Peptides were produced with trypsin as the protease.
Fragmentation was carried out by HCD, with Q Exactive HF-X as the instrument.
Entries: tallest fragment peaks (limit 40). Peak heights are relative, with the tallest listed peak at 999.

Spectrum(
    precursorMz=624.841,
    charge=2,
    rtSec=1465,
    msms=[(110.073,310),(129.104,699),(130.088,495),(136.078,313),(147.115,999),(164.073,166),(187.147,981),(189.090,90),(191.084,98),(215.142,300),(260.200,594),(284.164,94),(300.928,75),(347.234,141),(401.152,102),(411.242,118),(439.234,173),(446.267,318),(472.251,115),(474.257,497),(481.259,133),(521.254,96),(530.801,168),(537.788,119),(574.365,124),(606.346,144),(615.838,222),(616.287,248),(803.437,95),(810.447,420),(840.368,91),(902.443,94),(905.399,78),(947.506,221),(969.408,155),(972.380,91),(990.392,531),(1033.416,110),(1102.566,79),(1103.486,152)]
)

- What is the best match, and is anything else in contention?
  STLHGYKDTVK (near certain)

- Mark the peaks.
  Imm-H at 110.07, y1-18 at 129.10, y1-17 at 130.09, Imm-Y at 136.08, y1 at 147.12, int. TL-28 at 187.15, b2 at 189.09, int. TL at 215.14, b3-18 at 284.16, y3 at 347.23, a4 at 411.24, b4 at 439.23, y8^2+ at 474.26, y9^2+ at 530.80, prec-18^2+ at 615.84, y7 at 810.45, b8 at 902.44, y8 at 947.51, b10 at 1102.57